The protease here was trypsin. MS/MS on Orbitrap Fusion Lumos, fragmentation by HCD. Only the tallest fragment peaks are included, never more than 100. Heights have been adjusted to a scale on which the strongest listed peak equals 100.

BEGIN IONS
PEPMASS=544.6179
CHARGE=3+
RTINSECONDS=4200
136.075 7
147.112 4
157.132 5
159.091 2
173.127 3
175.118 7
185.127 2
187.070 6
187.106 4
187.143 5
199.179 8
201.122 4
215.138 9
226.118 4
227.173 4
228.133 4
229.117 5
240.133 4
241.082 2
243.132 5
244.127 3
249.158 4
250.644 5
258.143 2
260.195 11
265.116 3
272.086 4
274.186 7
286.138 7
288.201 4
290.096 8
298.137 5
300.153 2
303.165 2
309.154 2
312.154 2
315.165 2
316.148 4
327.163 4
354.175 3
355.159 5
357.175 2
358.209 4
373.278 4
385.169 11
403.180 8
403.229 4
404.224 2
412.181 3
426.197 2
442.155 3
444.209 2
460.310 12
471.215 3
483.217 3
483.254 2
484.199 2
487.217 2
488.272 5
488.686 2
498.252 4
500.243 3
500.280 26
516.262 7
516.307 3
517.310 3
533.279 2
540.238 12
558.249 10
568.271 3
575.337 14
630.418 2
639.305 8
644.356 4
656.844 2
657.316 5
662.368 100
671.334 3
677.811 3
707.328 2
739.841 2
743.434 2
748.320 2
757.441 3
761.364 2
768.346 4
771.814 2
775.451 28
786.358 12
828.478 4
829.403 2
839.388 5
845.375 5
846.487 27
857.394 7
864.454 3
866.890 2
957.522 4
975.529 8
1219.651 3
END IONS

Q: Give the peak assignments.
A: 147.112 -> y1 +K, 260.195 -> y2 +L, 373.278 -> y3 +L, 187.143 -> y3^2, 460.310 -> y4 +S, 575.337 -> y5 +D, 662.368 -> y6 +S, 775.451 -> y7 +I, 846.487 -> y8 +A, 975.529 -> y9 +E, 488.272 -> y9^2, 187.070 -> b2 +AD, 286.138 -> b3 +V, 471.215 -> b5 +QG, 558.249 -> b6 +S, 657.316 -> b7 +V, 786.358 -> b8 +E, 857.394 -> b9 +A, 644.356 -> y6-H2O, 757.441 -> y7-H2O, 828.478 -> y8-H2O, 957.522 -> y9-H2O, 540.238 -> b6-H2O, 639.305 -> b7-H2O, 768.346 -> b8-H2O, 839.388 -> b9-H2O, 258.143 -> a3, 829.403 -> a9, 157.132 -> int. AI-CO, 173.127 -> int. IS-CO, 185.127 -> int. AI, 187.106 -> int. SV, 199.179 -> int. LL-CO, 201.122 -> int. IS, 226.118 -> int. GSV-H2O, 227.173 -> int. LL, 228.133 -> int. VQ, 229.117 -> int. VE, 244.127 -> int. GSV, 272.086 -> int. SDS-H2O, 290.096 -> int. SDS, 298.137 -> int. SVE-H2O, 300.153 -> int. VEA, 316.148 -> int. SVE, 403.180 -> int. ISDS

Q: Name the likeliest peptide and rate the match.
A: ADVQGSVEAISDSLLK (99%)

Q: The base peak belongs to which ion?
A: m/z 662.368 = y6; the last 6 residues (SDSLLK), charge 1+.

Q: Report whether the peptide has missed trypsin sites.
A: No missed cleavages.

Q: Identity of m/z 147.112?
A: The peak at m/z 147.112 is y1: the last residue (K), charge 1+.